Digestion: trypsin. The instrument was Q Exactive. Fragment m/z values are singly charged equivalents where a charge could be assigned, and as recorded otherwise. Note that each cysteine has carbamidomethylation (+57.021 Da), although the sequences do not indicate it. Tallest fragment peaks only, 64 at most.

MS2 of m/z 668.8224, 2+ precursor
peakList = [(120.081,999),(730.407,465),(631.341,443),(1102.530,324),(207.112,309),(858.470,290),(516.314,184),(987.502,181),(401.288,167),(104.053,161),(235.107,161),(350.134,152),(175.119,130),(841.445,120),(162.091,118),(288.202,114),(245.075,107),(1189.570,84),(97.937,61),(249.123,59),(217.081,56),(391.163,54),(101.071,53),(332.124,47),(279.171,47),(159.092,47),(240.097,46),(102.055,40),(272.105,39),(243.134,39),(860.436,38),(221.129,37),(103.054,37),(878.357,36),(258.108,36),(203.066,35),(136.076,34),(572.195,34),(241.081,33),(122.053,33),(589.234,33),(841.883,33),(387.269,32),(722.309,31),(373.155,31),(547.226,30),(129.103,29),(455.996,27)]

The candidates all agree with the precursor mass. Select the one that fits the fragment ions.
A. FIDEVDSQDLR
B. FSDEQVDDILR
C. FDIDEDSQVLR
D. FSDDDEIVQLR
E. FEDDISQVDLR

It is B, FSDEQVDDILR.

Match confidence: 99%
Fragment matches: 101.07 immonium Q | 102.06 immonium E | 120.08 immonium F | 175.12 y1+ | 203.07 int SD | 207.11 a2+ | 217.08 int DE-CO | 235.11 b2+ | 240.10 int EQ-H2O | 245.08 int DE | 258.11 int EQ | 288.20 y2+ | 332.12 b3-H2O+ | 350.13 b3+ | 401.29 y3+ | 516.31 y4+ | 589.23 b5-H2O+ | 631.34 y5+ | 730.41 y6+ | 841.45 y7-NH3+ | 858.47 y7+ | 987.50 y8+ | 1102.53 y9+ | 1189.57 y10+